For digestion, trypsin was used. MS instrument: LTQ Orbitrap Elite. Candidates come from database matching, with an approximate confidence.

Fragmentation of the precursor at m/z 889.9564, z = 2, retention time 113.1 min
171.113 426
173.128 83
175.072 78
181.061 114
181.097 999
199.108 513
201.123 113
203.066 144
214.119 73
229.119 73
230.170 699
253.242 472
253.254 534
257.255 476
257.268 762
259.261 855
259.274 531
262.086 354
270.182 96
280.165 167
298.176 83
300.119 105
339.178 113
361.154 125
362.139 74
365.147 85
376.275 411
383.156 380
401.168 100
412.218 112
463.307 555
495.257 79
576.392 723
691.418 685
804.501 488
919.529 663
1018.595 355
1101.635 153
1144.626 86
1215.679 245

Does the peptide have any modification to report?
Yes, oxidation on M7 and a TMT 6/10/11-plex tag on K14.

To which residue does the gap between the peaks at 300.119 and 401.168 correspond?
A gap of 101.049 fits threonine (T), residue mass 101.048.

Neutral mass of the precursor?
Applying (m/z − 1.00728) × 2 yields 1777.898 Da.

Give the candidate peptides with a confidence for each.
SDPTVNM(+15.99)VDIDLSK(+229.16)
Confidence: 0.99

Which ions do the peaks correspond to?
a2 175.07, b2 203.07, intact tag 230.17, int PTV-H2O 280.17, int PTV 298.18, b3 300.12, int VNM(+15.99) 361.15, int M(+15.99)VD 362.14, y1 376.28, b4-H2O 383.16, b4 401.17, int PTVN 412.22, y2 463.31, y3 576.39, y4 691.42, y5 804.50, y6 919.53, y7 1018.60, y8-CH4SO 1101.64, y9-CH4SO 1215.68

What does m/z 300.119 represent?
mz=300.119; ion=b3; description=the first 3 residues (SDP), charge 1+